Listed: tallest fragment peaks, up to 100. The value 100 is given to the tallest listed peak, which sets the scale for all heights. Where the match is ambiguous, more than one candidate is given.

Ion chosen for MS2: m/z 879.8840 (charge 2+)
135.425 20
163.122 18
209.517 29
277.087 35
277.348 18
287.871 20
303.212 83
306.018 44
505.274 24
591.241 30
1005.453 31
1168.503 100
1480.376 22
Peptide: M(ox)ESNLYQDQSEDKR, probability 90%
Mods: oxidation on M1
Elemental formula: C70H111N21O30S
Bond coverage: 4 of 13
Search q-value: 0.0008
Precursor neutral mass: 1757.753 Da
Stretches of unproven order: M1-E2, S3-L5, Q7-D12, K13-R14
Peak annotations: y2 at 303.212; b2 at 277.087; y8 at 1005.453; b5 at 591.241

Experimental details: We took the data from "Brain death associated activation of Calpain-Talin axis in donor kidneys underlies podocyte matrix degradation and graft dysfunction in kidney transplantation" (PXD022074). Organism(s): Homo sapiens. The study asks whether proteolytic degradation of podocyte cytoskeletal proteins in kidneys donated after brain death relates to post-transplant graft dysfunction. Pooled donor kidney biopsies from suboptimal and good outcome groups were separated by SDS-PAGE, and gel lanes were cut into slices for protein topography and migration analysis (PROTOMAP). Each pool was run in two aliquot lanes. Sample conditions: run type: fraction series; material: kidney cortex biopsy, pooled; fraction: gel slice 21. enzyme=trypsin. The mass spectrometer used for acquisition was Q Exactive HF.